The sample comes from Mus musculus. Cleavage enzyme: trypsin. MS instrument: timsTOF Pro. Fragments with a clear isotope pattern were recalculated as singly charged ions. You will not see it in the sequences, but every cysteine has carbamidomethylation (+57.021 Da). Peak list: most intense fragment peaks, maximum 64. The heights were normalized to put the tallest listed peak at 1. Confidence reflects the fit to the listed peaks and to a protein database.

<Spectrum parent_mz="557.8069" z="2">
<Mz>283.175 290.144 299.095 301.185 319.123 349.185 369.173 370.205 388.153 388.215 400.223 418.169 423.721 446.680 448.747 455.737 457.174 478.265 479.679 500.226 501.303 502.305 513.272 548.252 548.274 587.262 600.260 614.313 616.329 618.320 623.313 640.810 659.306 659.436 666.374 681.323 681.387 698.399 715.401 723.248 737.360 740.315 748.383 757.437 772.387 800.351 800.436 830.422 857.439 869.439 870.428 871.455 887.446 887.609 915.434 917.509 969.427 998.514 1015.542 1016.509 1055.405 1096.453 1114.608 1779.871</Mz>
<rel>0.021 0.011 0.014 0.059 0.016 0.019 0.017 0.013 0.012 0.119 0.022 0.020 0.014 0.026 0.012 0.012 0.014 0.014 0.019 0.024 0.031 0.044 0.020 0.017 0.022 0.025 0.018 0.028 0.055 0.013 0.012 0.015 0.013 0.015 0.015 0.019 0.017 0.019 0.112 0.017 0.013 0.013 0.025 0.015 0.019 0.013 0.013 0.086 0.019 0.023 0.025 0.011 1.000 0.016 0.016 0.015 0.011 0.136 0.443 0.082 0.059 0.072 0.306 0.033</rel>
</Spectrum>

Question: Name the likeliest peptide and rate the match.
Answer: VKGDVDISGPK
ID confidence: 0.99

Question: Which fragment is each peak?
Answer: [(283.18, "y3-H2O"), (301.19, "y3"), (370.21, "y4-H2O"), (388.22, "y4"), (400.22, "b4"), (501.30, "y5"), (614.31, "b6"), (616.33, "y6"), (715.40, "y7"), (830.42, "y8"), (869.44, "y9-H2O"), (870.43, "y9-NH3"), (871.46, "b9"), (887.45, "y9"), (998.51, "y10-NH3"), (1015.54, "y10"), (1114.61, "parent")]

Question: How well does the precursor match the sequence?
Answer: Theory gives m/z 557.8088; the error is then -3.4 ppm.